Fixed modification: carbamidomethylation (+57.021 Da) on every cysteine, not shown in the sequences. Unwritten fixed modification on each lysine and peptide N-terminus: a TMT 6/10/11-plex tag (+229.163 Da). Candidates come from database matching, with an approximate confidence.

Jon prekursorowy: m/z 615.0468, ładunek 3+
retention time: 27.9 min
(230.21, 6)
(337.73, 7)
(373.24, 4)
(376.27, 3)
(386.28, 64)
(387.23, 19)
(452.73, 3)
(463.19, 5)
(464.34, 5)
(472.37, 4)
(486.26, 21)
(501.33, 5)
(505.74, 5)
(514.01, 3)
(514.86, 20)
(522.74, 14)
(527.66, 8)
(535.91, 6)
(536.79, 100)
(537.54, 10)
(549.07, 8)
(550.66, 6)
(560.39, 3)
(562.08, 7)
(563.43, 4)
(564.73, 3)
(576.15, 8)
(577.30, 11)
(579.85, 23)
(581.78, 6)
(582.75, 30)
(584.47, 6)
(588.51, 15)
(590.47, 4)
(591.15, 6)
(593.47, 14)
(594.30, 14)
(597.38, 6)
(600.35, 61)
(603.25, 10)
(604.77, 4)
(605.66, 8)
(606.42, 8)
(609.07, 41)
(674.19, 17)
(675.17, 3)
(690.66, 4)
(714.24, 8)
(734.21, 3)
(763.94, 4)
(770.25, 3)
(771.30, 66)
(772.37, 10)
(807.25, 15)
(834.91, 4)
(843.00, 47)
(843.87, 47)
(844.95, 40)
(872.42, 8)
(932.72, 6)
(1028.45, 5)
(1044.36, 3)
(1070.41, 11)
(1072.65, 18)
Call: SVKPTTPPNSK (prob. 99%)
PTMs: only the fixed ones; Formula: C74[13C]12H146N17[15N]3O23; Calculated monoisotopic mass: 1842.1183 Da; Mass error: +0.1 ppm; Share of listed intensity explained: 43%; Backbone bonds with an ion: 9 of 10; Species: Mus musculus; Specificity: one end was not made by the enzyme; Order not shown by the fragments: P4-T5
Peak annotations: b6++ (536.79) | y5 (771.30) | y5++ (386.28) | p-H2O+++ (609.07) | b5++ (486.26) | b6 (1072.65) | y4 (674.19) | y3 (577.30) | y8 (1070.41) | y5 isotope (772.37) | y6 (872.42) | y9++ (714.24) | y8++ (535.91) | y2 (463.19) | y10++ (763.94) | y1 (376.27) | b10++ (734.21) | y4 isotope (675.17)

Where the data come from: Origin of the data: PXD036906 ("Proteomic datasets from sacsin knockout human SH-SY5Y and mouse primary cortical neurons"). Material from Mus musculus was analysed. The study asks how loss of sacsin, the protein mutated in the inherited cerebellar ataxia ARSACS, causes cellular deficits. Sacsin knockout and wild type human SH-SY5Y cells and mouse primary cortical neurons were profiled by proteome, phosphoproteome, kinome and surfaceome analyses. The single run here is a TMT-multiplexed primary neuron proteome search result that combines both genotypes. Proteins were cut into peptides with trypsin. The fragmentation method was CID. Fragment m/z values are accurate only to about 0.5.